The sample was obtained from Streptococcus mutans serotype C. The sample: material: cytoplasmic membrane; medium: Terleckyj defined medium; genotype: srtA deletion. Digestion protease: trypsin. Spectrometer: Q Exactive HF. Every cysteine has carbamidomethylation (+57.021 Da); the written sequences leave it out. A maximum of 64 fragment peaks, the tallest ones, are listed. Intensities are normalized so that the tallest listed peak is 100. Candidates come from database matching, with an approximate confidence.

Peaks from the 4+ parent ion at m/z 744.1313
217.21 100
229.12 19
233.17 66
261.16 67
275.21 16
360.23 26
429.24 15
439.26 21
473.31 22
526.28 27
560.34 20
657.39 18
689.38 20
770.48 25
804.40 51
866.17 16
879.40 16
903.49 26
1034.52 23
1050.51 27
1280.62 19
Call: LFVLSPIIDAFFDNTM[Oxidation]VMVDDEAVKK
Match confidence: 50%
Runners-up: LFVLSPIIDAFFDNTMVM[Oxidation]VDDEAVKK 50%
The fragments leave the site open.
Source protein: Glycine--tRNA ligase beta subunit (glyS, Q8CWY5)
Organism: Streptococcus mutans
Observed mass: 2972.496 Da
Identified fragments (first sequence):
m/z 229.12: int. ID
m/z 233.17: a2+
m/z 261.16: b2+
m/z 275.21: y2+
m/z 360.23: b3+
m/z 439.26: int. PIID
m/z 473.31: b4+
m/z 560.34: b5+
m/z 657.39: b6+
m/z 689.38: y6+
m/z 770.48: b7+
m/z 804.40: y7+
m/z 879.40: y15++
m/z 903.49: y8+
m/z 1034.52: y9+
m/z 1280.62: y11+